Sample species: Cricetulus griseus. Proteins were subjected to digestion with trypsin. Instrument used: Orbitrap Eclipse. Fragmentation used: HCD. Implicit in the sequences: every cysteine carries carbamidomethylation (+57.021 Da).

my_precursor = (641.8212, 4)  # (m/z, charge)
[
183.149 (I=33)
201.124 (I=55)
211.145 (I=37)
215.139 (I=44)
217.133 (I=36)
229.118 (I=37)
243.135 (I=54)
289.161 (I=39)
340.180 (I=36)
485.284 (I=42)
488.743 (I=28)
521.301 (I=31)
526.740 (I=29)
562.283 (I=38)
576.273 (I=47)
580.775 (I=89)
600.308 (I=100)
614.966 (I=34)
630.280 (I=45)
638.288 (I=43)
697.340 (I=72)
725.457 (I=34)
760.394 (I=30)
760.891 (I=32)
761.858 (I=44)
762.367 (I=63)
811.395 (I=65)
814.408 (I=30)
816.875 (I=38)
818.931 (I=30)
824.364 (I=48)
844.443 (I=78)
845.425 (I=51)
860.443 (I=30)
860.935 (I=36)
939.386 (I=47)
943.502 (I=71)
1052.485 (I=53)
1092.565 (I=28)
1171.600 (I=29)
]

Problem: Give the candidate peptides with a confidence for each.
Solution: RDVQTPFVVELEVLDGHEPDGGR
Estimated confidence: very high, 99%

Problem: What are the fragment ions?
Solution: 289.161 = y3+ +GGR, 630.280 = y6+ +EPD, 824.364 = y8+ +GH, 939.386 = y9+ +D, 1052.485 = y10+ +L, 526.740 = y10++, 576.273 = y11++ +V, 697.340 = y13++ +LE, 761.858 = y14++ +E, 811.395 = y15++ +V, 860.935 = y16++ +V, 600.308 = b5+, 844.443 = b7+ +PF, 943.502 = b8+ +V, 1171.600 = b10+ +VE, 340.180 = b6-H2O++, 201.124 = VE-CO internal, 215.139 = EL-CO internal, 229.118 = VE internal, 243.135 = EL internal, 762.367 = y14++ isotope